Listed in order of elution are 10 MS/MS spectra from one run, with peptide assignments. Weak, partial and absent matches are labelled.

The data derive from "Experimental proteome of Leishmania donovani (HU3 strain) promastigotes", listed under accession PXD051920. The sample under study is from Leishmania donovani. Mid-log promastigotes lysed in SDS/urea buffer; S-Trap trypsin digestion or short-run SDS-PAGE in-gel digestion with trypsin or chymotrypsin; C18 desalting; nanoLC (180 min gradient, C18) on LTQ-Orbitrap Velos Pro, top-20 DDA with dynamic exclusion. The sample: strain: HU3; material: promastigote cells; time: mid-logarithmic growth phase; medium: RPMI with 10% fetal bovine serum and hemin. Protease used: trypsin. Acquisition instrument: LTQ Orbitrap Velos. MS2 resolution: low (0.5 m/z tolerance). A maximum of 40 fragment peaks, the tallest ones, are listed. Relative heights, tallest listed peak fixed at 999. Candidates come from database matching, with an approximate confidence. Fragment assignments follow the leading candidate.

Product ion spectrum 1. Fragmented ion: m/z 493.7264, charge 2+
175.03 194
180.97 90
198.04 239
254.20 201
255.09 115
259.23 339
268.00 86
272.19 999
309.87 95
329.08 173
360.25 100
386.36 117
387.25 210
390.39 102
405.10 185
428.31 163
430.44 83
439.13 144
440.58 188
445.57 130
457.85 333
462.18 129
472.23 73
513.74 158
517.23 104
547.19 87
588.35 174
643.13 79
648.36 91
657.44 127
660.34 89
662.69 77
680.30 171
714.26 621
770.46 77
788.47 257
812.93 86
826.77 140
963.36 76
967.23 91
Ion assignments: 175.03 is y1, 329.08 is y3, 457.85 is y4, 309.87 is y5++, 254.20 is y2-H2O or b2-H2O, 272.19 is y2 or b2
Peptide candidates:
1. DRPC[+57.0215]EGPR	0.65

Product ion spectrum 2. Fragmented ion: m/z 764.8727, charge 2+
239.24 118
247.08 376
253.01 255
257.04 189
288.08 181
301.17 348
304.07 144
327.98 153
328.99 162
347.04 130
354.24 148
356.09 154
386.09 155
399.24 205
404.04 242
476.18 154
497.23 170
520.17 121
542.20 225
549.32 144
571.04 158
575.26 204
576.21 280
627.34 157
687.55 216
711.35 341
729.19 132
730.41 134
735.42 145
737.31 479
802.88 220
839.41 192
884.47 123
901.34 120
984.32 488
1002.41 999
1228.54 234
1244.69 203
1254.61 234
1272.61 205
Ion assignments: 404.04 is y3, 901.34 is y8, 1002.41 is y9, 1244.69 is y11, 1254.61 is b12, 884.47 is y8-NH3, 257.04 is a3 or y2-H2O, 386.09 is a4 or y3-H2O
Peptide candidates:
1. GVQEITESHGSEQK	0.90

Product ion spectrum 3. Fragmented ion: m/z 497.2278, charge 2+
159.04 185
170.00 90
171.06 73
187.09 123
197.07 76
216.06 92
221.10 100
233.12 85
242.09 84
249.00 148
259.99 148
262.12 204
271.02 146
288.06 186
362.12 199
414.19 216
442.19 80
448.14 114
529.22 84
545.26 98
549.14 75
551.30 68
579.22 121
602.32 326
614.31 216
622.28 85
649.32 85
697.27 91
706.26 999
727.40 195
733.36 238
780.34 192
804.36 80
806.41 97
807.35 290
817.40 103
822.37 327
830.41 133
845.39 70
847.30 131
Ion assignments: 262.12 is y2, 448.14 is y3, 649.32 is y5, 706.26 is y6, 807.35 is y7, 288.06 is b2, 847.30 is b7, 442.19 is b4-NH3, 529.22 is b5-NH3
Peptide candidates:
1. WTGNSWDK	0.99

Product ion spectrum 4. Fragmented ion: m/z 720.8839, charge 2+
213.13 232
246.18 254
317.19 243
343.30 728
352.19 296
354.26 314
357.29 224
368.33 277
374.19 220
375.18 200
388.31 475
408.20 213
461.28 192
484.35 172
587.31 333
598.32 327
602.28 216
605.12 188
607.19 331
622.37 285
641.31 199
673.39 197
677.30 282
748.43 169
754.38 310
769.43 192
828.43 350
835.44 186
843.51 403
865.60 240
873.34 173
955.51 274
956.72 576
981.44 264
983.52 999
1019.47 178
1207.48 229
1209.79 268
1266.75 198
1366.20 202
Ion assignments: 246.18 is y2, 317.19 is y3, 388.31 is y4, 587.31 is y6, 828.43 is y8, 956.72 is y9, 607.19 is y11++, 357.29 is b3, 1266.75 is b12
Peptide candidates:
1. LDQQQLQQAAAAR	0.99

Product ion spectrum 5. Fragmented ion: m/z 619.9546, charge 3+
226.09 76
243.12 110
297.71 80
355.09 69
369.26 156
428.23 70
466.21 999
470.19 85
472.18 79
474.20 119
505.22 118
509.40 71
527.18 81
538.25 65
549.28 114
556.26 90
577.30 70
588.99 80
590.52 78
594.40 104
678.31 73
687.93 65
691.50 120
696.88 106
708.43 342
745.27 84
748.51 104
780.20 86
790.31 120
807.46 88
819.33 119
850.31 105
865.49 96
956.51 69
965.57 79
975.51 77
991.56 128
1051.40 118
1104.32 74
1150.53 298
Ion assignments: 369.26 is y3, 466.21 is y4, 594.40 is y5, 297.71 is y5++, 708.43 is y6, 807.46 is y7, 1051.40 is b8, 1150.53 is b9, 696.88 is b11++, 745.27 is b12++, 577.30 is y5-NH3, 687.93 is b11-H2O++
Peptide candidates:
1. C[+57.0215]QEFHDSFVNQPPPR	0.90

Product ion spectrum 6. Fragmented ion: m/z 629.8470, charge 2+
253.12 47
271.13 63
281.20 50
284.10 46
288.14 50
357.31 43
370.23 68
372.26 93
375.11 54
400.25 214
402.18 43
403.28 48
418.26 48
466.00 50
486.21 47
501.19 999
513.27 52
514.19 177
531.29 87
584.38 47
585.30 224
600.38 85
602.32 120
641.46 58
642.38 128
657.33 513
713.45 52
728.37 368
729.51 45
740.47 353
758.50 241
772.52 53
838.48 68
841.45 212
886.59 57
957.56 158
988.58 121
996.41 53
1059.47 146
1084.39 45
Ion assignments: 501.19 is y4, 600.38 is y5, 657.33 is y6, 728.37 is y7, 841.45 is y8, 988.58 is y9, 1059.47 is y10, 271.13 is b3, 418.26 is b4, 531.29 is b5, 602.32 is b6, 758.50 is b8, 253.12 is b3-H2O, 400.25 is b4-H2O, 513.27 is b5-H2O, 514.19 is b5-NH3, 584.38 is b6-H2O, 585.30 is b6-NH3, 641.46 is b7-H2O, 642.38 is b7-NH3, 740.47 is b8-H2O, 838.48 is b9-NH3, 729.51 is y7 13C
Peptide candidates:
1. QAAFLAGVPQEK	0.99

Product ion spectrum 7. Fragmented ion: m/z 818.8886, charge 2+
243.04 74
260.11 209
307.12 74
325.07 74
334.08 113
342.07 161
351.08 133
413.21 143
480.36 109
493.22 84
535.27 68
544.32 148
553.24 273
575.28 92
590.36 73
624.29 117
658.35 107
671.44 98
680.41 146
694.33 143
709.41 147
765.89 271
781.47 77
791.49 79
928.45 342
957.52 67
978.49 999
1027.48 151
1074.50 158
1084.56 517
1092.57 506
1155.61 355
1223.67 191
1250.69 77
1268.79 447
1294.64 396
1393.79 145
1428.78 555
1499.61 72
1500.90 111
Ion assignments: 694.33 is y6, 928.45 is y8, 1027.48 is y9, 1084.56 is y10, 1155.61 is y11, 1268.79 is y12, 1428.78 is y13, 1499.61 is y14, 553.24 is b5, 709.41 is b7, 1074.50 is b10, 1250.69 is y12-H2O, 351.08 is b3-H2O, 535.27 is b5-H2O
Peptide candidates:
1. HAC[+57.0215]LAGVYAMESATR	0.99

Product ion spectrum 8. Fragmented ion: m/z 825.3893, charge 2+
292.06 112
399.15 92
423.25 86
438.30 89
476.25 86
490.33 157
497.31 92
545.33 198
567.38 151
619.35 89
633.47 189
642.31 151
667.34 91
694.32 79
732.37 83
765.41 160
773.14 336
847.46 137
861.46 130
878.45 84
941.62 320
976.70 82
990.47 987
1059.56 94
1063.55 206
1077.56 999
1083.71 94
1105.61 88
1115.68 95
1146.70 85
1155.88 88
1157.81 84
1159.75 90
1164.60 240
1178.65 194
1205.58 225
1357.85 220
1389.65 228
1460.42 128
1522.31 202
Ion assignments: 438.30 is y3, 567.38 is y4, 990.47 is y7, 1077.56 is y8, 1205.58 is y9, 1389.65 is y11, 1059.56 is y8-H2O, 642.31 is b6-H2O, 545.33 is a5
Peptide candidates:
1. EMALQSPYYEQYK	0.99

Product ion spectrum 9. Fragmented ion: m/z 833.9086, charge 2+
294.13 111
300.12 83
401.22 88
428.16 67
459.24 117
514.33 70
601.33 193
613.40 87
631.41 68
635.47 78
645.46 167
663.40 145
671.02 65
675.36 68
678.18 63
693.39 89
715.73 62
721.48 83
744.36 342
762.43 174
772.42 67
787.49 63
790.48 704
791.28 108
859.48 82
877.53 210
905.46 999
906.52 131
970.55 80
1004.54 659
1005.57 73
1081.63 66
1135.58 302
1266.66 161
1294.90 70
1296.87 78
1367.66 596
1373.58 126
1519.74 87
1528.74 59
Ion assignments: 294.13 is y2, 693.39 is y6, 790.48 is y7, 905.46 is y8, 1004.54 is y9, 1135.58 is y10, 1266.66 is y11, 1367.66 is y12, 300.12 is b2, 401.22 is b3, 663.40 is b5, 762.43 is b6, 877.53 is b7, 1373.58 is b12, 772.42 is y7-H2O, 514.33 is b4-H2O, 645.46 is b5-H2O, 744.36 is b6-H2O, 859.48 is b7-H2O, 635.47 is a5, 791.28 is y7 13C, 906.52 is y8 13C, 1005.57 is y9 13C
Peptide candidates:
1. IWTMMVDPQDGVFK	0.99

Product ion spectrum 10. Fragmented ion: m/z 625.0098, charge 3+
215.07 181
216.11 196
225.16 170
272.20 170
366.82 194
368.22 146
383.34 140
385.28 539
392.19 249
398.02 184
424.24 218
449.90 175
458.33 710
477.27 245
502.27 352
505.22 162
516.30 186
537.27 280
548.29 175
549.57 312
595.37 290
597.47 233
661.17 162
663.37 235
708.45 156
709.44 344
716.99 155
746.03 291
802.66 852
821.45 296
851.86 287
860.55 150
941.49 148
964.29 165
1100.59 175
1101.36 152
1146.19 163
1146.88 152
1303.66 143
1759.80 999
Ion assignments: 272.20 is y2, 458.33 is y3, 595.37 is y4, 708.45 is y5, 821.45 is y6, 549.57 is y8++, 366.82 is y8+++, 663.37 is y10++, 802.66 is y12++, 851.86 is y13++, 1759.80 is y14, 385.28 is b4, 548.29 is b5, 368.22 is b4-NH3
Peptide candidates:
1. LGVDYIDLYLIHWPR	0.99